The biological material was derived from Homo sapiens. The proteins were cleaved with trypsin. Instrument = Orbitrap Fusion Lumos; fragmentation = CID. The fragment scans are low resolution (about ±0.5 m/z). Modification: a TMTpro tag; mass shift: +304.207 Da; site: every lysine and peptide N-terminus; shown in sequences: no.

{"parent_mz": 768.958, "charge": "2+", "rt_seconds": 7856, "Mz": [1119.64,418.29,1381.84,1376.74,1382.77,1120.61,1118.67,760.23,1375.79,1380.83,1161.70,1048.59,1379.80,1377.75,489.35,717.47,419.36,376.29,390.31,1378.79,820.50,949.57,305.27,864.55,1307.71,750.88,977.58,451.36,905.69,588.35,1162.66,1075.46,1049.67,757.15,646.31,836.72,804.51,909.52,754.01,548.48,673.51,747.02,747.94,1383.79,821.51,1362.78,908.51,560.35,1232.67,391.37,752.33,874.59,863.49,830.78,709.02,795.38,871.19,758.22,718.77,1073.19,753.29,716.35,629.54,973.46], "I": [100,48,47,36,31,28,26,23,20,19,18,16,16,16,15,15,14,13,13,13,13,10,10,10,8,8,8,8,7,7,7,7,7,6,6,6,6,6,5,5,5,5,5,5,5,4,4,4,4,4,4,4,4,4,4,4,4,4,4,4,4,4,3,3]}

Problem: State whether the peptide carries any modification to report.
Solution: No.

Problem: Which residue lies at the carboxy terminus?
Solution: Arginine (R)

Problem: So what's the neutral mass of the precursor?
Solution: In daltons, 1535.901, from (m/z − 1.00728) × 2.

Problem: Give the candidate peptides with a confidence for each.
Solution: AIVEFLSNLAR
Confidence: 99%
Alternatives: nothing close

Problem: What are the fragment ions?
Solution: b1 at 376.29; b2 at 489.35; b3 at 588.35; y6 at 673.51; b4 at 717.47; precursor-H2O 2+ at 760.23; y7 at 820.50; y7 M+1 at 821.51; b5 at 864.55; y8 at 949.57; b6 at 977.58; y9 at 1048.59; y9 M+1 at 1049.67; y10 at 1161.70; y10 M+1 at 1162.66; b10 at 1362.78

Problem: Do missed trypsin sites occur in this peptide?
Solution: None.